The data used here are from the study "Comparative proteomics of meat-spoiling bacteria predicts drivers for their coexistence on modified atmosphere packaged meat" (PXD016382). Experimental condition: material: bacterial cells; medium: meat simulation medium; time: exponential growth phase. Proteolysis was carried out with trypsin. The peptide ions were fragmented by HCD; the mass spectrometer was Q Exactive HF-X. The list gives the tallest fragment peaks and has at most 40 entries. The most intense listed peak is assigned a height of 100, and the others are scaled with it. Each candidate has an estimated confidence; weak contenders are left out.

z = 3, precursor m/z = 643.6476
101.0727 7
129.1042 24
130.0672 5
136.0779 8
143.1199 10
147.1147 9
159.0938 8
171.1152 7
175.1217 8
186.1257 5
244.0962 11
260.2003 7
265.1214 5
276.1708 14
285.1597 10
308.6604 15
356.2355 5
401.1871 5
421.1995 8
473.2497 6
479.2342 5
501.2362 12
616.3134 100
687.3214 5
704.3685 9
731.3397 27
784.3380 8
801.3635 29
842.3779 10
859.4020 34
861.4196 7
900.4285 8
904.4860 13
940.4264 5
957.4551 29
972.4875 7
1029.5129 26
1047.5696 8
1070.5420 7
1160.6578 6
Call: KADADWNVGIQDPNETR, probability 90%
Modifications: none; Formula: C81H125N25O30; Precursor error: +9.6 ppm; Matched intensity: 76%; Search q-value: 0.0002; Precursor neutral mass: 1927.921 Da; Order not shown by the fragments: K1-D5, P13-E15
Fragment ions:
101.07: Q immonium
143.12: int(GI-CO)
159.09: W immonium
171.12: int(GI)
175.12: y1
244.10: int(QD)
276.17: y2
308.66: y5²⁺
401.19: b7²⁺
421.20: y7-H2O²⁺
479.23: b9²⁺
501.24: b5
616.31: y5
687.32: b6
731.34: y6
784.34: b7-NH3
801.36: b7
842.38: y7-NH3
859.40: y7
900.43: b8
940.43: b9-NH3
957.46: b9
972.49: y8
1029.51: y9
1070.54: b10